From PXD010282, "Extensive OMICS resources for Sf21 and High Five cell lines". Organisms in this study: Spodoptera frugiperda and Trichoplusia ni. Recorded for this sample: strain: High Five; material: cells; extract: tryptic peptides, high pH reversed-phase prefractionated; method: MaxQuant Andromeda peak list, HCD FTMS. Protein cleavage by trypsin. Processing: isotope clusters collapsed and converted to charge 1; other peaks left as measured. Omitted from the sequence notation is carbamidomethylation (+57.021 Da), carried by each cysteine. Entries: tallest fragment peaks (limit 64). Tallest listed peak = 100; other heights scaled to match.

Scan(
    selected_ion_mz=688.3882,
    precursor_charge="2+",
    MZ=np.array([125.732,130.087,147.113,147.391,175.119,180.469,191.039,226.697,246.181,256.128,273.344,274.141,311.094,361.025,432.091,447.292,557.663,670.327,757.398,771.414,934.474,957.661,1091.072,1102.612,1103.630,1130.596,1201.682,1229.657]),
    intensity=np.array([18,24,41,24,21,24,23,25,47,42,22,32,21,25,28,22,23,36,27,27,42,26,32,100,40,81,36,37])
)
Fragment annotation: 130.09 (y1-NH3), 147.11 (y1), 246.18 (y2), 256.13 (b3-H2O), 274.14 (b3), 771.41 (b7), 934.47 (b8), 1130.60 (b10), 1229.66 (b11)
Match: SSVLNNRYPVVK
Reliability: 99%
Precursor error: -0.1 ppm
Intensity explained: 39%
Bond coverage: 5 of 11
Measured neutral mass: 1374.762 Da
Order not shown by the fragments: S1-V3, L4-R7, P9-V10